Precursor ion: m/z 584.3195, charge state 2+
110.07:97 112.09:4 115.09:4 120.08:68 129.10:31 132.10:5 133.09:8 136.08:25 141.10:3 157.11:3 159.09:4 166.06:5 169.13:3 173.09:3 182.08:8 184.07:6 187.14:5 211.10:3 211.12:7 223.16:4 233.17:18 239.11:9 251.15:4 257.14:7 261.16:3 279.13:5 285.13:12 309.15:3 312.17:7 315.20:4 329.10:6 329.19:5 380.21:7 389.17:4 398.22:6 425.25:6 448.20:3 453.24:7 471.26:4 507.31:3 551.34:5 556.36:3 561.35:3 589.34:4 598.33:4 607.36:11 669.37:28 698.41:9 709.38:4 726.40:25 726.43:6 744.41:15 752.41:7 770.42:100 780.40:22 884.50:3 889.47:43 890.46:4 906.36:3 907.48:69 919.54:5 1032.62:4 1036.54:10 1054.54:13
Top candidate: LFHTARLFY - near certain
Mods: none
Intensity explained: 68%
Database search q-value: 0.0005
Protein: Translocating chain-associated membrane protein 2 (TRAM2, Q15035)
Protein positions: 227-235
Protein's organism: Homo sapiens
Observed mass: 1166.624 Da
Matched peaks: 182.08 y1 +Y; 598.33 y4 +RLF; 669.37 y5 +A; 770.42 y6 +T; 907.48 y7 +H; 1054.54 y8 +F; 261.16 b2 +LF; 398.22 b3 +H; 752.41 y6-H2O; 889.47 y7-H2O; 890.46 y7-NH3; 1036.54 y8-H2O; 380.21 b3-H2O; 709.38 b6-NH3; 233.17 a2; 173.09 internal-TA; 211.12 internal-HT-CO; 239.11 internal-HT; 257.14 internal-FH-CO; 285.13 internal-FH; 329.19 internal-TAR; 110.07 imm(H); 112.09 imm(R-NH3); 120.08 imm(F); 136.08 imm(Y)

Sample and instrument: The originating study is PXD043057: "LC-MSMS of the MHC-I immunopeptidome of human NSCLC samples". In terms of species, the sample is from Homo sapiens. The peptides were analyzed without enzymatic digestion. The spectra were recorded on orbitrap.